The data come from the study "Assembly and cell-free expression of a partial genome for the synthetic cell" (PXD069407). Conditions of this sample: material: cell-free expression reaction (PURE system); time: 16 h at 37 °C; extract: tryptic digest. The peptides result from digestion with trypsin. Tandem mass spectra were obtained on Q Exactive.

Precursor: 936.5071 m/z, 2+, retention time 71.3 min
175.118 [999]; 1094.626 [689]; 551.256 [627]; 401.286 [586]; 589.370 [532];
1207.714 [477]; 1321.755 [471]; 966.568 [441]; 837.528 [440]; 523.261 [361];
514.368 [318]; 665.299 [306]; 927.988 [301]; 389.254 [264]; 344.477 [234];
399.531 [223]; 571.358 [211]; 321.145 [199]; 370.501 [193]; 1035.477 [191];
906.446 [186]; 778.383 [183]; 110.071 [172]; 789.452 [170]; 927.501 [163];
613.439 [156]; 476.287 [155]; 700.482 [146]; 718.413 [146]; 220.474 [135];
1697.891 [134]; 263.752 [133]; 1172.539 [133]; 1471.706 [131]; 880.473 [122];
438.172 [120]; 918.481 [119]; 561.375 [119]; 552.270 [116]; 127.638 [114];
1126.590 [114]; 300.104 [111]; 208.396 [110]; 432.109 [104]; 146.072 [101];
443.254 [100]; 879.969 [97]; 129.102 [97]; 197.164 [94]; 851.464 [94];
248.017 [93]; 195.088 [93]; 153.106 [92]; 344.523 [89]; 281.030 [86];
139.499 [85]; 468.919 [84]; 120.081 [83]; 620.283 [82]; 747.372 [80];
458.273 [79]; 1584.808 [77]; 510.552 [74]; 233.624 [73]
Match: IGGEGHNLQEHSVILIR
Reliability: high
PTMs: none; Theoretical neutral mass: 1871.0013 Da; Protein: Small ribosomal subunit protein uS12 (rpsL, P0A7S5); Residues: 67-83; Order taken from the database: G3-H6
Fragment ions:
175.118 [999] = y(1); 1094.626 [689] = y(9); 551.256 [627] = b(6); 401.286 [586] = y(3); 589.370 [532] = ?;
1207.714 [477] = y(10); 1321.755 [471] = y(11); 966.568 [441] = y(8); 837.528 [440] = y(7); 523.261 [361] = a(6);
514.368 [318] = y(4); 665.299 [306] = b(7); 927.988 [301] = precursor-17^2+; 389.254 [264] = ?; 344.477 [234] = ?;
399.531 [223] = ?; 571.358 [211] = ?; 321.145 [199] = ?; 370.501 [193] = ?; 1035.477 [191] = b(10);
906.446 [186] = b(9); 778.383 [183] = b(8); 110.071 [172] = imm H; 789.452 [170] = ?; 927.501 [163] = precursor-18^2+;
613.439 [156] = y(5); 476.287 [155] = ?; 700.482 [146] = ?; 718.413 [146] = ?; 220.474 [135] = ?;
1697.891 [134] = b(16); 263.752 [133] = ?; 1172.539 [133] = b(11); 1471.706 [131] = ?; 880.473 [122] = y(16)^2+ M+1;
438.172 [120] = EGHN internal; 918.481 [119] = ?; 561.375 [119] = ?; 552.270 [116] = ?; 127.638 [114] = ?;
1126.590 [114] = ?; 300.104 [111] = ?; 208.396 [110] = ?; 432.109 [104] = ?; 146.072 [101] = ?;
443.254 [100] = ?; 879.969 [97] = y(16)^2+; 129.102 [97] = ?; 197.164 [94] = ?; 851.464 [94] = y(15)^2+;
248.017 [93] = ?; 195.088 [93] = GH internal; 153.106 [92] = ?; 344.523 [89] = ?; 281.030 [86] = ?;
139.499 [85] = ?; 468.919 [84] = ?; 120.081 [83] = ?; 620.283 [82] = ?; 747.372 [80] = ?;
458.273 [79] = ?; 1584.808 [77] = b(15); 510.552 [74] = ?; 233.624 [73] = ?